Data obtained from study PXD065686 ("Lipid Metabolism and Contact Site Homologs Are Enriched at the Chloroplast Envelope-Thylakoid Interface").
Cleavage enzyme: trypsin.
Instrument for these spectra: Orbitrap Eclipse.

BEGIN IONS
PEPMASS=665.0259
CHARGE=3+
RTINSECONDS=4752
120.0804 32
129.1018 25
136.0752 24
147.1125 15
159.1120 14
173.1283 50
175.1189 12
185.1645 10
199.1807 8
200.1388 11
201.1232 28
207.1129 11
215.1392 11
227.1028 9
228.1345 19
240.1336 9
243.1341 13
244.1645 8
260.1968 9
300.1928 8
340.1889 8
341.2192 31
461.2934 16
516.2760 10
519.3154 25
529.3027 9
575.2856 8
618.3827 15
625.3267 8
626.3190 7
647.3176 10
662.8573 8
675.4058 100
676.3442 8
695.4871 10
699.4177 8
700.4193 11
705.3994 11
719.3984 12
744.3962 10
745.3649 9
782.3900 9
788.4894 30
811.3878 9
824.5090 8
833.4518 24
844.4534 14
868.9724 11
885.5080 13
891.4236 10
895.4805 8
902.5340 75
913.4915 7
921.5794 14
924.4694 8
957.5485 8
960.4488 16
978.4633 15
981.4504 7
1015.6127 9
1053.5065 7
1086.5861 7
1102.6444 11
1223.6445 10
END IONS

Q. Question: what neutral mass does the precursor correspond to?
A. 1992.056 Da. Working: subtract the proton mass 1.00728 from the m/z, then multiply by 3.

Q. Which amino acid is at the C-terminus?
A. K (lysine).

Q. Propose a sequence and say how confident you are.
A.
#1 SLVQM(+15.99)TSQSINLGVTSAIK, firm

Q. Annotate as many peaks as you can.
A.
129.1018: y1-H2O
147.1125: y1
173.1283: a2
200.1388: int VQ-CO
201.1232: b2
228.1345: int VQ
260.1968: y2
300.1928: b3
341.2192: int LVQ
519.3154: y5
575.2856: b5
618.3827: y6
675.4058: y7
676.3442: b6
745.3649: b7-H2O
788.4894: y8
885.5080: y9-NH3
891.4236: b8
902.5340: y9
960.4488: b9-H2O
978.4633: b9
1015.6127: y10
1102.6444: y11

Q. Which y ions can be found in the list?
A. y1, y2, y5, y6, y7, y8, y9, y10 and y11.

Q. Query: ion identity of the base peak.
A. Peak m/z 675.4058 -> y7: the last 7 residues (GVTSAIK), charge 1+.

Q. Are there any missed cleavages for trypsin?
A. Zero.